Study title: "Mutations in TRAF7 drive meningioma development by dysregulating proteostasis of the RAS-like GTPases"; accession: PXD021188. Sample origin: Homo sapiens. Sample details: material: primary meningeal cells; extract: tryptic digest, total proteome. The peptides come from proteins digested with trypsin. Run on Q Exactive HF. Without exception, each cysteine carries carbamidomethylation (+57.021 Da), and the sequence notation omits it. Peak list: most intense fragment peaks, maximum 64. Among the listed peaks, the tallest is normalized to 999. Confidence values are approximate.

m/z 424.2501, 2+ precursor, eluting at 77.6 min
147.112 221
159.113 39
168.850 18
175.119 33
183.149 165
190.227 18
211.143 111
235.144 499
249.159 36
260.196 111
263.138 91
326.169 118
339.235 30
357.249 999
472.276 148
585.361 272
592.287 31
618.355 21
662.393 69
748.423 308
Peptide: VYIDPLK (confidence 99%)
Monoisotopic mass: 846.4851 Da | Precursor mass error: +0.6 ppm | Share of listed intensity explained: 92% | Cleavages seen: 6 of 6 | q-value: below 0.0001 | Protein's organism: Homo sapiens | Order not fixed by the main ion series: none
Explained peaks:
147.112 221 y1
159.113 39 ?
168.850 18 ?
175.119 33 ?
183.149 165 int(PL-CO)
190.227 18 ?
211.143 111 int(PL)
235.144 499 a2
249.159 36 ?
260.196 111 y2
263.138 91 b2
326.169 118 int(IDP)
339.235 30 y3-H2O
357.249 999 y3
472.276 148 y4
585.361 272 y5
592.287 31 ?
618.355 21 ?
662.393 69 ?
748.423 308 y6